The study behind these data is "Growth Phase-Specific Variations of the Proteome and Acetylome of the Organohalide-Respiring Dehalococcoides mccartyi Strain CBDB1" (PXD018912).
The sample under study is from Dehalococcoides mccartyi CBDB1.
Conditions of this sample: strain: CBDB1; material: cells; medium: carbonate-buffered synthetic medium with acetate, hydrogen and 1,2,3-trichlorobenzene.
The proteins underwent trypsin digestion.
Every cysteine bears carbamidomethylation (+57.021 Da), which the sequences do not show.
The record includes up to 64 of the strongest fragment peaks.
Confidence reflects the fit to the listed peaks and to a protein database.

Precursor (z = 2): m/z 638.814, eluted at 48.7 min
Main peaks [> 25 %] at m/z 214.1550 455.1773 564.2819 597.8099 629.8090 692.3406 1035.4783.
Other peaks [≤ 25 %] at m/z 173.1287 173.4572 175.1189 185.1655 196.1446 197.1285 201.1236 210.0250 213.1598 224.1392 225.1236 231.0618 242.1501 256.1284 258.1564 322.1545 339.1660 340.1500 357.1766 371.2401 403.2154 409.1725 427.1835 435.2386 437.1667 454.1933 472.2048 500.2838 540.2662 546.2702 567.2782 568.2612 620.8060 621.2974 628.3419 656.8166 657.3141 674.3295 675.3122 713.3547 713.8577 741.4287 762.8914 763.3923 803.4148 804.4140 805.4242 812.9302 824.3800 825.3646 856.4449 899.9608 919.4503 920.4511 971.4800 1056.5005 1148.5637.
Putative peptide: QIDDLQEIM[+15.9949]R [very strong, 99%]
Modifications: oxidation on M9
Chemical formula: C52H89N15O20S
Calculated monoisotopic mass: 1275.6129 Da
Explained intensity: 71%
Backbone bonds with an ion: 9 of 9
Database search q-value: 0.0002
Source protein: Nucleotide-binding protein cbdbA1256 (cbdbA1256, Q3ZYJ9)
Protein positions: 136-145
Species: Dehalococcoides mccartyi
Stretches of unproven order: none
Peaks accounted for: 175.1189 [y1], 214.1550 [a2], 224.1392 [b2-H2O], 225.1236 [b2-NH3], 231.0618 [int. DD], 242.1501 [b2], 258.1564 [y2-CH4SO], 322.1545 [y2], 339.1660 [b3-H2O], 340.1500 [b3-NH3], 357.1766 [b3], 371.2401 [y3-CH4SO], 403.2154 [y6(2+)], 435.2386 [y3], 454.1933 [b4-H2O], 455.1773 [b4-NH3], 472.2048 [b4], 500.2838 [y4-CH4SO], 546.2702 [y4-H2O], 564.2819 [y4], 567.2782 [b5-H2O], 568.2612 [b5-NH3], 628.3419 [y5-CH4SO], 629.8090 [precursor-H2O(2+)], 674.3295 [y5-H2O], 675.3122 [y5-NH3], 692.3406 [y5], 741.4287 [y6-CH4SO], 805.4242 [y6], 824.3800 [b7-H2O], 825.3646 [b7-NH3], 920.4511 [y7], 971.4800 [y8-CH4SO], 1035.4783 [y8], 1148.5637 [y9]